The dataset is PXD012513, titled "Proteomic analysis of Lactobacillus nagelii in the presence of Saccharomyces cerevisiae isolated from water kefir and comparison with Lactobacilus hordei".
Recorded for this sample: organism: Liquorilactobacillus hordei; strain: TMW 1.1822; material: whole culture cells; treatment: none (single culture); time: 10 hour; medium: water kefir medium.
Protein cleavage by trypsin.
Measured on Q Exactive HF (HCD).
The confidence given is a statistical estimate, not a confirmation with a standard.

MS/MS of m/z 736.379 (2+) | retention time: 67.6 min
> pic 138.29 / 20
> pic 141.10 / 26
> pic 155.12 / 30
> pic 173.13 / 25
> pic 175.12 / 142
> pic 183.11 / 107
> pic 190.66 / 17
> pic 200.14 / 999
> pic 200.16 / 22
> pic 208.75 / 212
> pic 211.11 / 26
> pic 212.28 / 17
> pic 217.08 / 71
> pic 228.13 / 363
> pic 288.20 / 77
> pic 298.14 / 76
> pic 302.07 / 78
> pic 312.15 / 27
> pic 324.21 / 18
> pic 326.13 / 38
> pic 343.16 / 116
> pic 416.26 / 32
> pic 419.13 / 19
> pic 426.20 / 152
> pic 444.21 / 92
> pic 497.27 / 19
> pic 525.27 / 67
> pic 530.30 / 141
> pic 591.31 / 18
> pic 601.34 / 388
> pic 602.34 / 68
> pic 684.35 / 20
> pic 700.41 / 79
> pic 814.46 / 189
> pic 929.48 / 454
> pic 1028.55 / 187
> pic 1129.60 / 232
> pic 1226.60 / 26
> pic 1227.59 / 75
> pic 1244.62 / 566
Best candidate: NIDTVDNVANQIR [firm]
Share of listed intensity explained: 85% | Cleavages seen: 11 of 12 | Protein: ABC transporter ATP-binding protein (BSQ49_00855, A0A3S6QRM8) | Residues: 491-503 | Taxon: Liquorilactobacillus hordei
Peak assignments: 175.12 is y1 | 200.14 is a2 | 211.11 is b2-NH3 | 217.08 is internal DT | 228.13 is b2 | 288.20 is y2 | 326.13 is b3-NH3 | 343.16 is b3 | 416.26 is y3 | 426.20 is b4-H2O | 444.21 is b4 | 525.27 is b5-H2O | 530.30 is y4 | 601.34 is y5 | 700.41 is y6 | 814.46 is y7 | 929.48 is y8 | 1028.55 is y9 | 1129.60 is y10 | 1226.60 is y11-H2O | 1227.59 is y11-NH3 | 1244.62 is y11